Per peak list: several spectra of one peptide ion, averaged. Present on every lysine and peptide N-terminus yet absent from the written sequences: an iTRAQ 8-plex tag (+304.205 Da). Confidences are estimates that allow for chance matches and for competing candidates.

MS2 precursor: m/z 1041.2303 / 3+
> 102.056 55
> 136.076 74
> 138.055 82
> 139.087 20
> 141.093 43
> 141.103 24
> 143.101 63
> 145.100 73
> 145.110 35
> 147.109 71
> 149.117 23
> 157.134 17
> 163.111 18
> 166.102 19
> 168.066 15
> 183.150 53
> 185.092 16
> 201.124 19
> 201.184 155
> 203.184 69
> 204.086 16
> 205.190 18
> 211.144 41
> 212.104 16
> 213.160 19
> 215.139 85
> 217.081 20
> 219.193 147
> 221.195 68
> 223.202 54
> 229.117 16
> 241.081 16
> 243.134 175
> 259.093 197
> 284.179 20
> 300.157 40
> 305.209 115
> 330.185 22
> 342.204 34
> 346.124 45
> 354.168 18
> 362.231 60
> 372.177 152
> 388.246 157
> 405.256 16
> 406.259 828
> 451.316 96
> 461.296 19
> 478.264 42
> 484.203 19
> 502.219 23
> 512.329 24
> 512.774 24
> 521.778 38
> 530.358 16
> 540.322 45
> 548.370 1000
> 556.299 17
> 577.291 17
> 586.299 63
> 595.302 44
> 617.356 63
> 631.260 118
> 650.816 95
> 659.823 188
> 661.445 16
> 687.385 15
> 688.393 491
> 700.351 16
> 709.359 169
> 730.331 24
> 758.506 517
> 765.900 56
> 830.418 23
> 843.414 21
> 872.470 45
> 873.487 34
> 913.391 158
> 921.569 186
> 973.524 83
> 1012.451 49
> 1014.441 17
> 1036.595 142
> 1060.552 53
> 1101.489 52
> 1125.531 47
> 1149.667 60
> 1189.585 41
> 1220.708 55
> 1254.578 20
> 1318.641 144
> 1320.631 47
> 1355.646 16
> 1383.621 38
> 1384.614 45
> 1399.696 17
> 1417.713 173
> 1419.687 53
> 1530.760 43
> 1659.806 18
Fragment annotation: {"451.316": "y1", "548.370": "y2", "661.445": "y3", "758.506": "y4", "921.569": "y5", "461.296": "y5^2+", "1036.595": "y6", "1149.667": "y7", "1220.708": "y8", "406.259": "b1", "617.356": "b4", "688.393": "b5", "872.470": "b7", "973.524": "b8", "1060.552": "b9", "1189.585": "b10", "1318.641": "b11", "1417.713": "b12", "1530.760": "b13", "1659.806": "b14", "530.358": "y2-H2O", "1399.696": "b12-H2O", "183.150": "int(PL-CO)", "185.092": "int(PS)", "201.124": "int(EV-CO)", "211.144": "int(PL)", "212.104": "int(PGG)", "213.160": "int(VL)", "215.139": "int(LE-CO)", "217.081": "int(SE)", "229.117": "int(EV)", "241.081": "int(EE-H2O)", "243.134": "int(LE)", "259.093": "int(EE)", "300.157": "int(ALD)", "342.204": "int(EVL)", "346.124": "int(SEE)", "354.168": "int(LEE-H2O)", "372.177": "int(LEE)", "502.219": "int(PSTSE)", "631.260": "int(PSTSEE)", "102.056": "Imm-E", "136.076": "Imm-Y", "305.209": "whole tag", "873.487": "b7 13C"}
Possible sequences:
1. TPGGAPSTSEEVLEELALDYPLPK 0.99
Modifications: only the fixed ones
Chemical formula: C126[13C]14H225N31[15N]2O46
Monoisotopic mass: 3120.6692 Da
Bonds covered: 19 of 23
Organism: Escherichia coli
Order not shown by the fragments: P2-G4, P6-S7, E15-L16

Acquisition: The specimen is from Escherichia coli. The peptide ions were fragmented by HCD.